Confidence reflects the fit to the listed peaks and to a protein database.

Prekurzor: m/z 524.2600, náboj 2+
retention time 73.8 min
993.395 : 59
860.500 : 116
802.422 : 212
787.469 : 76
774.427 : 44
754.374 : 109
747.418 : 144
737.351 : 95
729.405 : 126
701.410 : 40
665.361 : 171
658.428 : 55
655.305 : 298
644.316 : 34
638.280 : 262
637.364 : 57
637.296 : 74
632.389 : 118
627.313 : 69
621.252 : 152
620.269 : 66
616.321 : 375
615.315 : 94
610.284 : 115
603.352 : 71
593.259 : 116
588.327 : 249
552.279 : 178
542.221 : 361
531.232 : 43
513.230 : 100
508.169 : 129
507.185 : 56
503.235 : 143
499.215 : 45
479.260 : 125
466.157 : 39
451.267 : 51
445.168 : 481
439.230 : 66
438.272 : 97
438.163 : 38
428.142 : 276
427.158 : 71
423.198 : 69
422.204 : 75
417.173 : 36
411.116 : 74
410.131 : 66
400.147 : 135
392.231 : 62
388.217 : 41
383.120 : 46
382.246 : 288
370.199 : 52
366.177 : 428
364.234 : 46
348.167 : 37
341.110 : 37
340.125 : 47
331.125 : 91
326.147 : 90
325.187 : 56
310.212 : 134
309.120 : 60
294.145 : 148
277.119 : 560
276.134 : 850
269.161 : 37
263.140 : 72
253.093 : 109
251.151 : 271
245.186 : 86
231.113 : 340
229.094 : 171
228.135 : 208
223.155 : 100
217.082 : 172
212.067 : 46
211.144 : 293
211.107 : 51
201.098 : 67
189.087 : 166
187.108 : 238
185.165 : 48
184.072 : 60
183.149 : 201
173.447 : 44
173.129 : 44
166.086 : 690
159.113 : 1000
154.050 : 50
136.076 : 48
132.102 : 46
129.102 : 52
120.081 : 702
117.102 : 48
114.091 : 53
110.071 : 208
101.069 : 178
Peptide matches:
  SENNPLVQF (prob. 99%)
Mods: none
Elemental formula: C46H70N12O16
Calculated mass: 1046.5033 Da
Precursor mass error: +2.1 ppm
Bonds covered: 7 of 8
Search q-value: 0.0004
From protein: Alpha-protein kinase 2 (ALPK2, Q86TB3)
Organism: Homo sapiens
Peak labels:
- 101.07: imm(Q)
- 120.08: imm(F)
- 166.09: y1+
- 189.09: a2+
- 217.08: b2+
- 276.13: y2-H2O+
- 277.12: y2-NH3+
- 294.15: y2+
- 310.21: internal-PLV
- 325.19: internal-NPL
- 326.15: internal-NNP
- 331.13: b3+
- 417.17: a4+
- 427.16: b4-H2O+
- 428.14: b4-NH3+
- 438.27: internal-PLVQ
- 439.23: internal-NNPL
- 445.17: b4+
- 542.22: b5+
- 603.35: y5+
- 627.31: a6+
- 637.30: b6-H2O+
- 638.28: b6-NH3+
- 655.31: b6+
- 737.35: b7-NH3+
- 754.37: b7+

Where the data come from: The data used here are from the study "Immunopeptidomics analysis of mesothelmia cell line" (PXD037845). This one is from Homo sapiens. The spectra come from peptides that were not subjected to protease digestion. Acquisition was done on Orbitrap Fusion.